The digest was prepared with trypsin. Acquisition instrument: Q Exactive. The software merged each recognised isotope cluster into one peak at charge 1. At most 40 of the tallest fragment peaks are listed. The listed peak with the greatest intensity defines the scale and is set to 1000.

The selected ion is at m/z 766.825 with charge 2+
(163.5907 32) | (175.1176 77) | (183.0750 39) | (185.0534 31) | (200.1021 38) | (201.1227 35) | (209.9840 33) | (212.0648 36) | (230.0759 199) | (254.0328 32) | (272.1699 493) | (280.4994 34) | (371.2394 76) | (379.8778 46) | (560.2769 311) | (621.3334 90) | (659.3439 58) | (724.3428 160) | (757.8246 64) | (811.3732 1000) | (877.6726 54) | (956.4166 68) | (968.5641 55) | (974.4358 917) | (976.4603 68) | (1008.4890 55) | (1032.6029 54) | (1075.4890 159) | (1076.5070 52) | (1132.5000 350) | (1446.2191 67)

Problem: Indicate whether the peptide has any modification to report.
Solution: No modification to report.

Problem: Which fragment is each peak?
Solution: {"175.1176": "y1", "272.1699": "y2", "371.2394": "y3", "621.3334": "y5", "724.3428": "y6", "811.3732": "y7", "974.4358": "y8", "1075.4890": "y9", "1132.5000": "y10", "230.0759": "b2", "956.4166": "y8-H2O", "212.0648": "b2-H2O", "757.8246": "p-H2O 2+"}

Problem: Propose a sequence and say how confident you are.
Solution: DNGNGTYSCSYVPR, 0.99

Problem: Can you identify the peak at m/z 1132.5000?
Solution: The signal at m/z 1132.5000 is annotated y10: the last 10 residues (GTYSCSYVPR), charge 1+.